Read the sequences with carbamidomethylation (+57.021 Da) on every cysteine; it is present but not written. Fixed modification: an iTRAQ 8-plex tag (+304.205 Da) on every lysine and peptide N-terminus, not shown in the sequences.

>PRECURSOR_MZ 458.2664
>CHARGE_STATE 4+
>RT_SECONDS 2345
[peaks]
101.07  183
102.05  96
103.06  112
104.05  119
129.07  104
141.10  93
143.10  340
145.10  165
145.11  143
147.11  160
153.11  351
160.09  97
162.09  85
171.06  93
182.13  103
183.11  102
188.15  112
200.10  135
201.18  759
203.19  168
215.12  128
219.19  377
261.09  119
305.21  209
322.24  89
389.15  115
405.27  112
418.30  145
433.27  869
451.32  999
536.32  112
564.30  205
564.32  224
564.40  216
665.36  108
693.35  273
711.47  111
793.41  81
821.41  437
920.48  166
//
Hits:
1. QMEQVAQFLK: 90%
Modified residues: only the fixed ones | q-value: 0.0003
Annotation: 101.07 [imm(Q)], 102.05 [imm(E)], 104.05 [imm(M)], 200.10 [int AQ], 261.09 [int ME], 389.15 [int MEQ], 405.27 [a1], 433.27 [b1], 451.32 [y1], 536.32 [a2], 564.40 [y2], 665.36 [a3], 693.35 [b3], 711.47 [y3], 821.41 [b4], 920.48 [b5]

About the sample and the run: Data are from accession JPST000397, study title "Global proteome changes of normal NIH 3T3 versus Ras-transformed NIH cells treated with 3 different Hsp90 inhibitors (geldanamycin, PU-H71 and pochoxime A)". Origin (species): Mus musculus. Enzyme used for proteolysis: trypsin. The mass spectrometer was TripleTOF 5600.